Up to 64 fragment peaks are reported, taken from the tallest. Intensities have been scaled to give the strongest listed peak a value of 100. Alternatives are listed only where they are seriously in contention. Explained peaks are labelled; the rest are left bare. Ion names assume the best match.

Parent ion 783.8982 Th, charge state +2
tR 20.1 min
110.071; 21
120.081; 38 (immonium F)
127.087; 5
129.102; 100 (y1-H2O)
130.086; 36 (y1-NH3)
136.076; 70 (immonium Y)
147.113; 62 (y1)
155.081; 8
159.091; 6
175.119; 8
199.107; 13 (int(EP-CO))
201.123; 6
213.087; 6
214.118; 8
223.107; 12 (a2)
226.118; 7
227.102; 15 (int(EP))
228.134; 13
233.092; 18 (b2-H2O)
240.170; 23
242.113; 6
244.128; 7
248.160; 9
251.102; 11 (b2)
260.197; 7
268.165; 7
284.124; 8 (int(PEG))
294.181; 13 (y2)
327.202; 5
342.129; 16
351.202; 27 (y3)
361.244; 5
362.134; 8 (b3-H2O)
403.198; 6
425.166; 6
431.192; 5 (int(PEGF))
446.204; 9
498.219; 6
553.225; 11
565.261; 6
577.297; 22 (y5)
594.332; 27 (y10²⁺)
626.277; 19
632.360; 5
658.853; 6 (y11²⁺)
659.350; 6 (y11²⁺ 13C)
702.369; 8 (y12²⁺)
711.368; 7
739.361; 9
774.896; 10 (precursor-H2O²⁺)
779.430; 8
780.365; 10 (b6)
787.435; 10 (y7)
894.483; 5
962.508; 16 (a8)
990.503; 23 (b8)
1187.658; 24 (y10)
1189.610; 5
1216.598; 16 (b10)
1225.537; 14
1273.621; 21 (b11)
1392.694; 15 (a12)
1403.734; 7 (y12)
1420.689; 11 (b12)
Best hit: YSEPFRPLPEGFK (prob. 0.99)
Calculated mass: 1565.7878 Da
Mass error: -3.8 ppm
Backbone bonds with an ion: 8 of 12
Source protein: Acetylornithine aminotransferase (argD, O27392)
Order not fixed by the main ion series: P4-R6, P7-L8, P9-E10

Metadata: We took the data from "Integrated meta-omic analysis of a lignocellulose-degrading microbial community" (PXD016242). Conditions of this sample: organism: SEM1b microbial consortium (Ruminiclostridium thermocellum, Coprothermobacter proteolyticus, Methanothermobacter thermautotrophicus and others); material: cells from culture; medium: spruce cellulose medium; time: 18 h. Proteins were digested with trypsin. Fragmentation was carried out by HCD, with Q Exactive as the instrument.